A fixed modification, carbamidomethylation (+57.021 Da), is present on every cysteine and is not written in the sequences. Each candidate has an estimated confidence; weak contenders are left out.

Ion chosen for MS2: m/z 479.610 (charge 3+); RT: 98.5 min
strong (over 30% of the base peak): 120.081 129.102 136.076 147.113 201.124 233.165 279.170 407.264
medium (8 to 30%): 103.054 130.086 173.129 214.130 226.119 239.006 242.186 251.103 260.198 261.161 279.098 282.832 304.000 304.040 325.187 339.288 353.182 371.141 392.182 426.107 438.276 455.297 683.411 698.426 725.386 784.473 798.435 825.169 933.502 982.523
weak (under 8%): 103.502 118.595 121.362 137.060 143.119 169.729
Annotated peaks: 120.081 -> imm F, 129.102 -> y1-H2O, 136.076 -> imm Y, 407.264 -> y3, 147.113 -> y1, 798.435 -> y6, 392.182 -> int(DYL), 683.411 -> y5, 260.198 -> y2, 455.297 -> b4, 130.086 -> y1-NH3, 982.523 -> y8, 242.186 -> b2
Candidate: IKVNPSDYLFLK
Est. probability: 99%
PTMs: none; Calculated mass: 1435.8075 Da; Share of listed intensity explained: 48%; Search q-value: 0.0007; Source protein: Flagellar assembly protein FliH (fliH, A0AAI8MKX2); Precursor neutral mass: 1435.808 Da

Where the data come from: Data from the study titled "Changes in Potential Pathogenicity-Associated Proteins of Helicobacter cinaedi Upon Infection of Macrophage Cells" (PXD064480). This sample is of Helicobacter cinaedi CCUG 18818 = ATCC BAA-847 origin. The sample: strain: ATCC BAA-847. The digestion used trypsin. Instrument | Q Exactive HF.